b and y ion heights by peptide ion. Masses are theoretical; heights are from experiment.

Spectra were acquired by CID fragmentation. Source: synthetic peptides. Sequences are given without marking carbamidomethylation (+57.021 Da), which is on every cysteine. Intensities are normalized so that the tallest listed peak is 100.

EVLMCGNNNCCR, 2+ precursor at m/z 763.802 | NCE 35
229.118 ... 4 [b2]
335.150 ... 9 [y2]
342.202 ... 12 [b3]
419.158 ... 5 [y6^2]
447.669 ... 1 [y7^2]
473.243 ... 10 [b4]
495.180 ... 22 [y3]
527.684 ... 26 [y8^2]
593.204 ... 52 [y9^2]
609.223 ... 29 [y4]
633.273 ... 17 [b5]
649.746 ... 100 [y10^2]
690.295 ... 7 [b6]
699.281 ... 55 [y11^2]
723.266 ... 22 [y5]
804.338 ... 4 [b7]
837.309 ... 12 [y6]
894.331 ... 66 [y7]
918.381 ... 3 [b8]
1032.424 ... 6 [b9]
1054.361 ... 71 [y8]
1185.402 ... 28 [y9]
1192.454 ... 2 [b10]
1298.486 ... 3 [y10]
1352.485 ... 3 [b11]

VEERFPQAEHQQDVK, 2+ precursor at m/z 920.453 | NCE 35
358.161 ... 1 [b3]
361.208 ... 1 [y3]
442.217 ... 1 [y7^2]
479.243 ... 1 [b8^2]
489.267 ... 2 [y4]
514.262 ... 3 [b4]
543.764 ... 1 [b9^2]
590.291 ... 1 [y10^2]
612.294 ... 2 [b10^2]
617.325 ... 2 [y5]
661.330 ... 5 [b5]
663.826 ... 1 [y11^2]
676.323 ... 7 [b11^2]
740.352 ... 6 [b12^2]
741.876 ... 5 [y12^2]
754.384 ... 8 [y6]
758.383 ... 1 [b6]
797.866 ... 100 [b13^2]
806.397 ... 38 [y13^2]
847.400 ... 36 [b14^2]
870.919 ... 1 [y14^2]
883.427 ... 2 [y7]
886.442 ... 5 [b7]
954.464 ... 2 [y8]
957.479 ... 4 [b8]
1082.522 ... 1 [y9]
1086.521 ... 12 [b9]
1179.575 ... 5 [y10]
1223.580 ... 8 [b10]
1326.644 ... 2 [y11]
1351.639 ... 4 [b11]
1479.698 ... 2 [b12]
1482.745 ... 1 [y12]
1594.724 ... 4 [b13]
1611.787 ... 1 [y13]
1693.793 ... 1 [b14]

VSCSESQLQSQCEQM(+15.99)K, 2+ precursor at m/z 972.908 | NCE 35
294.148 ... 2 [y2]
347.138 ... 1 [b3]
422.207 ... 3 [y3]
434.170 ... 1 [b4]
551.249 ... 8 [y4]
563.213 ... 4 [b5]
584.260 ... 1 [y9^2]
648.290 ... 2 [y10^2]
650.245 ... 2 [b6]
691.806 ... 1 [y11^2]
711.280 ... 36 [y5]
756.327 ... 1 [y12^2]
778.304 ... 12 [b7]
799.843 ... 2 [y13^2]
839.339 ... 17 [y6]
879.858 ... 19 [y14^2]
891.388 ... 31 [b8]
923.374 ... 6 [y15^2]
926.371 ... 100 [y7]
1019.446 ... 33 [b9]
1054.429 ... 49 [y8]
1106.478 ... 8 [b10]
1167.513 ... 40 [y9]
1234.537 ... 14 [b11]
1295.572 ... 13 [y10]
1382.604 ... 28 [y11]
1394.568 ... 6 [b12]
1511.646 ... 4 [y12]
1523.610 ... 8 [b13]
1598.678 ... 5 [y13]
1651.669 ... 5 [b14]
1758.709 ... 1 [y14]
1798.704 ... 4 [b15]
1845.741 ... 1 [y15]

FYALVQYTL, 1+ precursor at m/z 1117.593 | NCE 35
382.176 ... 5 [b3]
495.260 ... 8 [b4]
524.271 ... 13 [y4]
594.329 ... 22 [b5]
623.340 ... 10 [y5]
722.387 ... 36 [b6]
736.424 ... 5 [y6]
807.461 ... 10 [y7]
885.451 ... 83 [b7]
970.524 ... 1 [y8]
986.498 ... 100 [b8]

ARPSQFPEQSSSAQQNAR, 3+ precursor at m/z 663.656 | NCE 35
228.146 ... 5 [b2]
246.156 ... 2 [y2]
308.662 ... 2 [y5^2]
325.198 ... 1 [b3]
344.180 ... 1 [y6^2]
344.182 ... 1 [b6^2]
360.199 ... 9 [y3]
387.696 ... 3 [y7^2]
392.709 ... 4 [b7^2]
412.230 ... 1 [b4]
431.212 ... 5 [y8^2]
457.230 ... 5 [b8^2]
474.728 ... 3 [y9^2]
488.258 ... 16 [y4]
521.259 ... 23 [b9^2]
538.758 ... 6 [y10^2]
540.289 ... 12 [b5]
564.775 ... 24 [b10^2]
603.279 ... 6 [y11^2]
608.291 ... 25 [b11^2]
616.316 ... 30 [y5]
651.805 ... 100 [y12^2]
651.807 ... 100 [b12^2]
687.326 ... 64 [b13^2]
687.353 ... 64 [y6]
687.357 ... 64 [b6]
725.339 ... 6 [y13^2]
751.355 ... 17 [b14^2]
774.385 ... 24 [y7]
784.410 ... 6 [b7]
789.369 ... 1 [y14^2]
815.384 ... 13 [b15^2]
832.885 ... 1 [y15^2]
861.417 ... 16 [y8]
872.406 ... 3 [b16^2]
881.411 ... 25 [y16^2]
907.924 ... 9 [b17^2]
913.453 ... 7 [b8]
948.449 ... 12 [y9]
1041.511 ... 4 [b9]
1076.508 ... 2 [y10]
1128.543 ... 2 [b10]
1205.551 ... 1 [y11]
1215.575 ... 2 [b11]
1302.603 ... 1 [y12]
1302.607 ... 1 [b12]
1373.644 ... 1 [b13]

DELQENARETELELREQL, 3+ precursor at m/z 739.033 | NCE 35
245.077 ... 10 [b2]
260.160 ... 5 [y2]
358.161 ... 4 [b3]
389.203 ... 5 [y3]
394.219 ... 2 [y6^2]
486.219 ... 6 [b4]
515.282 ... 1 [y8^2]
543.247 ... 10 [b9^2]
545.304 ... 27 [y4]
565.806 ... 5 [y9^2]
593.770 ... 6 [b10^2]
615.262 ... 14 [b5]
630.328 ... 10 [y10^2]
658.292 ... 92 [b11^2]
658.388 ... 92 [y5]
708.378 ... 22 [y11^2]
714.834 ... 35 [b12^2]
729.305 ... 6 [b6]
779.355 ... 63 [b13^2]
787.431 ... 29 [y6]
800.342 ... 15 [b7]
800.918 ... 15 [y13^2]
835.897 ... 16 [b14^2]
865.439 ... 33 [y14^2]
900.515 ... 23 [y7]
913.948 ... 95 [b15^2]
929.469 ... 28 [y15^2]
956.443 ... 4 [b8]
978.469 ... 62 [b16^2]
986.011 ... 22 [y16^2]
1029.557 ... 6 [y8]
1042.498 ... 100 [b17^2]
1050.532 ... 3 [y17^2]
1085.486 ... 2 [b9]
1130.605 ... 2 [y9]
1186.533 ... 1 [b10]
1259.648 ... 1 [y10]
1315.576 ... 2 [b11]
1428.660 ... 1 [b12]

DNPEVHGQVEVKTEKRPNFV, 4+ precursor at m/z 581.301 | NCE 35
230.077 ... 99 [b2]
254.154 ... 1 [y6^3]
265.155 ... 3 [y2]
297.168 ... 1 [y7^3]
327.130 ... 3 [b3]
375.164 ... 3 [b7^2]
379.198 ... 1 [y3]
380.727 ... 18 [y6^2]
406.572 ... 10 [y10^3]
439.194 ... 16 [b8^2]
445.248 ... 3 [y7^2]
449.586 ... 8 [y11^3]
456.173 ... 6 [b4]
476.250 ... 5 [y4]
478.572 ... 2 [b13^3]
482.609 ... 8 [y12^3]
495.772 ... 11 [y8^2]
521.586 ... 1 [b14^3]
544.302 ... 100 [y14^3]
553.249 ... 56 [b10^2]
555.241 ... 19 [b5]
559.819 ... 20 [y9^2]
564.285 ... 30 [b15^3]
589.988 ... 57 [y15^3]
609.354 ... 22 [y10^2]
616.318 ... 6 [b16^3]
623.011 ... 75 [y16^3]
632.352 ... 4 [y5]
673.875 ... 27 [y11^2]
686.684 ... 35 [b18^3]
692.300 ... 42 [b6]
717.355 ... 5 [b13^2]
723.409 ... 18 [y12^2]
736.390 ... 21 [y19^3]
749.321 ... 10 [b7]
760.446 ... 5 [y6]
781.876 ... 5 [b14^2]
787.438 ... 5 [y13^2]
815.949 ... 7 [y14^2]
877.380 ... 3 [b8]
884.479 ... 12 [y15^2]
889.489 ... 1 [y7]
934.013 ... 11 [y16^2]
976.448 ... 1 [b9]
990.537 ... 2 [y8]
998.534 ... 1 [y17^2]
1029.522 ... 1 [b18^2]
1105.491 ... 1 [b10]
1204.559 ... 1 [b11]

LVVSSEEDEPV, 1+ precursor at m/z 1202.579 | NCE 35
344.182 ... 1 [y3]
399.260 ... 1 [b4]
459.209 ... 1 [y4]
486.292 ... 1 [b5]
588.251 ... 1 [y5]
615.335 ... 2 [b6]
717.294 ... 1 [y6]
744.377 ... 6 [b7]
804.326 ... 1 [y7]
859.404 ... 17 [b8]
891.358 ... 3 [y8]
988.447 ... 100 [b9]
990.426 ... 5 [y9]
1085.500 ... 4 [b10]
1089.495 ... 1 [y10]

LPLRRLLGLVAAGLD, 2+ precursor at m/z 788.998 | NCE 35
247.129 ... 2 [y2]
304.150 ... 1 [y3]
324.228 ... 1 [b3]
375.187 ... 3 [y4]
431.803 ... 2 [b7^2]
446.225 ... 4 [y5]
460.314 ... 6 [b8^2]
480.329 ... 7 [b4]
516.856 ... 9 [b9^2]
545.293 ... 5 [y6]
549.338 ... 3 [y11^2]
566.390 ... 25 [b10^2]
601.908 ... 32 [b11^2]
627.388 ... 18 [y12^2]
636.430 ... 15 [b5]
637.427 ... 19 [b12^2]
658.377 ... 15 [y7]
665.938 ... 61 [b13^2]
683.930 ... 16 [y13^2]
715.398 ... 11 [y8]
722.480 ... 100 [b14^2]
749.514 ... 13 [b6]
828.483 ... 1 [y9]
862.599 ... 6 [b7]
919.620 ... 5 [b8]
941.567 ... 3 [y10]
1032.704 ... 3 [b9]
1097.668 ... 9 [y11]
1131.772 ... 1 [b10]
1202.810 ... 1 [b11]
1253.769 ... 2 [y12]
1273.847 ... 2 [b12]
1330.868 ... 5 [b13]
1366.853 ... 1 [y13]